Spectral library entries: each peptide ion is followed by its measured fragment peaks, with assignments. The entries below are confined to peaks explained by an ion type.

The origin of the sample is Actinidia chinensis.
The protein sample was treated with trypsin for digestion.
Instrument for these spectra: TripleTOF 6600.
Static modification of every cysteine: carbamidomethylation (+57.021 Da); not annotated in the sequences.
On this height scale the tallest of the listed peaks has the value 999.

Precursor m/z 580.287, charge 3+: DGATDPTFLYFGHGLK
640.3480 (999) y11(2+)
1495.7599 (699) y13
821.4287 (484) y7
173.0558 (465) b2
1394.7078 (303) y12
658.3663 (259) y6
244.0943 (250) b3
934.5111 (238) y8
1081.5842 (142) y9
1566.8018 (139) y14
574.2798 (139) precursor-18(3+)
511.2979 (125) y5
1182.6212 (117) y10
574.6069 (93) precursor-17(3+)
1279.6882 (81) y11
136.0745 (81) imm(Y)
120.0804 (79) imm(F)
145.0601 (73) a2
216.1004 (73) a3
805.3422 (73) b8
327.1330 (65) b4-18
346.1740 (57) int PTF
900.4069 (48) b9-18
787.3151 (42) b8-18
317.2180 (40) y3
442.1578 (40) b5-18
1261.6794 (40) y11-18
217.0817 (39) int TD
345.1446 (36) b4
459.2559 (36) y8-17(2+)
460.1758 (36) b5
467.7657 (36) y8(2+)
296.1230 (30) int TDP-18
454.2758 (29) y4
314.1330 (28) int TDP
918.4103 (28) b9
1376.7000 (28) y12-18
1623.8335 (28) y15
199.0712 (24) int TD-18
328.1658 (24) int PTF-18
461.2052 (24) int DPTF
226.0808 (24) b3-18
582.8050 (24) y10-18(2+)
739.3878 (24) y13-18(2+)
1548.7833 (23) y14-18
541.2957 (20) y9(2+)
Match confidence: 0.99

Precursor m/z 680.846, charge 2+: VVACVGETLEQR
832.4166 (999) y7
1162.5564 (556) y10
931.4812 (430) y8
1091.5175 (279) y9
199.1441 (186) b2
171.1479 (137) a2
581.7772 (111) y10(2+)
646.3491 (94) y5
430.2101 (85) b4
529.2785 (75) b5
232.0743 (62) int AC
775.3918 (62) y6
303.1767 (56) y2
546.2597 (56) y9(2+)
270.1819 (52) b3
402.2183 (52) a4
432.2189 (49) y3
545.3041 (46) y4
331.1416 (46) int VAC
501.2857 (34) a5
671.8483 (33) precursor-18(2+)
1261.6273 (26) y11
814.4034 (16) y7-18
1186.5713 (16) b11
Match confidence: 0.99

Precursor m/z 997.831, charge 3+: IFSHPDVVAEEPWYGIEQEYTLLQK
1321.7045 (999) y11
1224.5907 (700) b11
1151.5938 (354) y9
1484.7657 (225) y12
1022.5528 (195) y8
1767.8951 (162) y14
895.4662 (153) b8
1095.5485 (153) b10
765.4487 (126) y6
602.3853 (123) y5
894.4896 (122) y7
284.1406 (120) int PW
966.5022 (115) b9
388.2541 (106) y3
864.4060 (101) b15(2+)
1264.6737 (91) y10
501.3383 (84) y4
256.1438 (80) int PW-28
661.3260 (72) b12(2+)
275.1718 (54) y2
504.2209 (51) int PWYG
796.3986 (44) b7
136.0759 (43) imm(Y)
1670.7833 (42) b14
1005.5165 (42) y8-17
258.1448 (41) y2-17
447.2024 (39) int PWY
1304.6779 (39) y11-17
1507.7216 (37) b13
147.1117 (35) y1
1133.5859 (33) y9-18
1196.5930 (32) y20-18(2+)
1479.7275 (30) a13
485.2544 (24) b4
617.3109 (23) int PWYGI
548.2731 (23) b10(2+)
257.1603 (20) y2-18
612.8018 (19) b11(2+)
1303.6921 (19) y11-18
1206.5891 (17) b11-18
130.0872 (16) y1-17
Match confidence: 0.99

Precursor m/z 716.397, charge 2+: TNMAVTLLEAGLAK
915.5456 (999) y9
1014.6178 (572) y10
1085.6545 (519) y11
216.0981 (380) b2
347.1381 (253) b3
814.5041 (237) y8
701.4110 (206) y7
1216.6974 (198) y12
418.1782 (192) b4
459.2910 (176) y5
517.2479 (144) b5
588.3311 (137) y6
401.1471 (77) b4-17
129.0658 (59) int AG
713.3674 (59) b7-18
707.3840 (48) precursor-18(2+)
330.1147 (42) b3-17
731.3755 (42) b7
388.2556 (36) y4
400.1678 (30) b4-18
500.2178 (30) b5-17
201.1213 (30) y2-17
390.1797 (30) a4
416.1942 (30) int NMAV
104.0521 (24) imm(M)
188.1023 (24) a2
331.2335 (24) y3
714.3574 (24) b7-17
1197.6261 (14) b12-17
Match confidence: 0.99